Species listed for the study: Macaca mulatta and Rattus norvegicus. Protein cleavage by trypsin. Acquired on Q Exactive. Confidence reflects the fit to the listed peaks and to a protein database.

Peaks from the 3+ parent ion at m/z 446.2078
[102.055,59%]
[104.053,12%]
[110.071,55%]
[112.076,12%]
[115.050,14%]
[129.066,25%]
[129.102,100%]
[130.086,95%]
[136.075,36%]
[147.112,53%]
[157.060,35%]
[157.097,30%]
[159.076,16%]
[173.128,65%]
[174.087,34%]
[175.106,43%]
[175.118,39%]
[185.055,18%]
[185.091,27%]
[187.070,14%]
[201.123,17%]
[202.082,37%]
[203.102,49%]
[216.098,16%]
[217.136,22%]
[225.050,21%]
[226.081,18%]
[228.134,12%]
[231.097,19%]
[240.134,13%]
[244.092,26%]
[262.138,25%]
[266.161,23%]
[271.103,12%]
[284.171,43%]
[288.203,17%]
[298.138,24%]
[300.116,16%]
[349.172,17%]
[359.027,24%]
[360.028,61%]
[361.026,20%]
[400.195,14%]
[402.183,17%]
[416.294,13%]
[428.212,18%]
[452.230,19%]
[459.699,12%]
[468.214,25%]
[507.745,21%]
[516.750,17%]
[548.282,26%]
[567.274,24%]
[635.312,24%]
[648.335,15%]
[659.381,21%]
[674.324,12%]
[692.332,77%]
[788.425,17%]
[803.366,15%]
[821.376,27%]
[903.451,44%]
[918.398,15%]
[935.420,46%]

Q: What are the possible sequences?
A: NSSINEGSTYHK
ID confidence: 99%

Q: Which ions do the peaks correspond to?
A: 129.102 -> y1-H2O; 130.086 -> y1-NH3; 692.332 -> y6; 102.055 -> imm(E); 110.071 -> imm(H); 147.112 -> y1; 935.420 -> y8; 284.171 -> y2; 202.082 -> b2; 136.075 -> imm(Y); 174.087 -> a2; 821.376 -> y7; 548.282 -> y4; 468.214 -> y8++; 635.312 -> y5; 266.161 -> y2-H2O; 185.055 -> b2-NH3; 402.183 -> y7-H2O++; 803.366 -> y7-H2O; 918.398 -> y8-NH3; 459.699 -> y8-NH3++; 674.324 -> y6-H2O; 271.103 -> b3-H2O